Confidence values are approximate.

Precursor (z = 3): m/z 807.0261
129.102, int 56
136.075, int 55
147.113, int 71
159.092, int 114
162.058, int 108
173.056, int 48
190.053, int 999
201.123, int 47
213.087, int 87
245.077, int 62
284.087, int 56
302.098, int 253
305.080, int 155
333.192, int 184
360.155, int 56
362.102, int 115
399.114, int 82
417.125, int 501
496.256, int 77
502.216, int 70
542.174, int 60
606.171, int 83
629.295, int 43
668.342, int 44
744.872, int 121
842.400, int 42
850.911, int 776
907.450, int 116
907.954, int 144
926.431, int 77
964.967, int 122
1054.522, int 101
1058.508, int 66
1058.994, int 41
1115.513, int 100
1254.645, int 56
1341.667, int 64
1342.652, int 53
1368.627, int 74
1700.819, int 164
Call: [+42.0106]-M[+15.9949]DGEDIPDFSSLKEETAYWK - 99%
Mods: acetylation on the N-terminus and oxidation on M1; Molecular formula: C107H155N23O39S; Error: -0.4 ppm; Explained intensity: 92%; Source protein: Nuclear distribution protein nudE-like 1 (NDEL1, Q9GZM8); Residues: 1-20; Measured neutral mass: 2418.056 Da; Order not shown by the fragments: P7-D8, S11-L12, T16-A17
Assignments: 190.053 [b(1)], 850.911 [y(14)++], 417.125 [internal DGED], 302.098 [internal DGE], 333.192 [y(2)], 1700.819 [y(14)], 305.080 [b(2)], 907.954 [y(15)++ 13C], 964.967 [y(16)++], 744.872 [y(12)++], 907.450 [y(15)++], 362.102 [b(3)], 159.092 [immonium W], 162.058 [a(1)], 1054.522 [y(8)], 1115.513 [y(19)++], 213.087 [internal PD], 606.171 [b(5)], 926.431 [y(7)], 496.256 [y(3)], 147.113 [y(1)], 1341.667 [y(11)], 245.077 [internal ED], 542.174 [b(5)-CH4SO], 284.087 [internal DGE-H2O], 1254.645 [y(10)], 129.102 [y(1)-H2O], 360.155 [internal PDF], 136.075 [immonium Y], 173.056 [internal DG], 201.123 [internal SL], 668.342 [y(5)], 842.400 [y(14)-NH3++]

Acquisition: Sample: Homo sapiens. Proteolysis was carried out with trypsin. For these spectra the fragmentation method was HCD.